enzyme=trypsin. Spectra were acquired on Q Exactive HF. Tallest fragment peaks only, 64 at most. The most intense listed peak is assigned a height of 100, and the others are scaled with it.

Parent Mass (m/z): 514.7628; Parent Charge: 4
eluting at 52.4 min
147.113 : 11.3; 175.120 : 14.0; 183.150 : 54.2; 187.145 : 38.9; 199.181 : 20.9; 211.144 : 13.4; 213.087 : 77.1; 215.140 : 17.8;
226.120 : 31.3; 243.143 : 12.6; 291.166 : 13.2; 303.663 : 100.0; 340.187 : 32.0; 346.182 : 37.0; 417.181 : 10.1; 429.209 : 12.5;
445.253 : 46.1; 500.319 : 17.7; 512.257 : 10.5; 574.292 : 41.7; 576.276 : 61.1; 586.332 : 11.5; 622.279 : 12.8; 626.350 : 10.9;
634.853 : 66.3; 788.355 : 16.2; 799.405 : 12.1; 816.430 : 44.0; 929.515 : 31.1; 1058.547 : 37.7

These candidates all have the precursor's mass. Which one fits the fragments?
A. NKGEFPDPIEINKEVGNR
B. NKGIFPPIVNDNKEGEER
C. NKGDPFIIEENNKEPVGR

NKGEFPDPIEINKEVGNR (A). Number of matched b and y ions: 13 for A, 2 for B and 2 for C.

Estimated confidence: fairly high
Fragment matches:
175.120  y1
346.182  y3
445.253  y4
574.292  y5
816.430  y7
929.515  y8
1058.547  y9
586.332  y10(2+)
634.853  y11(2+)
243.143  b2
429.209  b4
576.276  b5
788.355  b7
799.405  y7-NH3
226.120  b2-NH3
183.150  int. PI-CO
211.144  int. PI
213.087  int. PD
340.187  int. PIE